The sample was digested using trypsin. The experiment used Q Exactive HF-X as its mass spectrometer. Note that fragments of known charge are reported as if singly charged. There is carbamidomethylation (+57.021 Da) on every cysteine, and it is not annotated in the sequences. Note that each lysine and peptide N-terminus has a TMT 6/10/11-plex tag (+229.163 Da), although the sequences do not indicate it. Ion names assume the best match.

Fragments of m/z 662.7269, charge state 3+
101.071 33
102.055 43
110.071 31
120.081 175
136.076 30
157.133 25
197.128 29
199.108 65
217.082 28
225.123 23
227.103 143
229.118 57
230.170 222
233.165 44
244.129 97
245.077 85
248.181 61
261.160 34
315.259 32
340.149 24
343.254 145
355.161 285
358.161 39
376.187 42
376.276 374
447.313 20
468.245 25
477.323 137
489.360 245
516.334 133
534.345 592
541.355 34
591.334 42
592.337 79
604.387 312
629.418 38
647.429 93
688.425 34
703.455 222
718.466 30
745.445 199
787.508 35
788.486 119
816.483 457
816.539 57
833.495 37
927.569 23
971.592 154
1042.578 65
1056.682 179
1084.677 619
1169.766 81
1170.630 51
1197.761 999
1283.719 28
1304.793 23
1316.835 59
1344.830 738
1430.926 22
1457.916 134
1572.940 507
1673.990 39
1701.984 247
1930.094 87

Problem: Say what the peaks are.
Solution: 376.276 (y(1)); 489.360 (y(2)); 604.387 (y(3)); 703.455 (y(4)); 816.539 (y(5)); 343.254 (b(1)); 541.355 (b(3)); 688.425 (b(4)); 745.445 (b(5)); 816.483 (b(6)); 1042.578 (b(8)); 1170.630 (b(9)); 1283.719 (b(10)); 927.569 (y(6)-NH3); 315.259 (a(1)); 788.486 (a(6)); 355.161 (int(PEQ)); 468.245 (int(PEQL)); 101.071 (imm Q); 102.055 (imm E); 120.081 (imm F); 230.170 (intact tag)

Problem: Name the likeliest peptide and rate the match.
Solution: LPTFGAPEQLVDLK, 0.99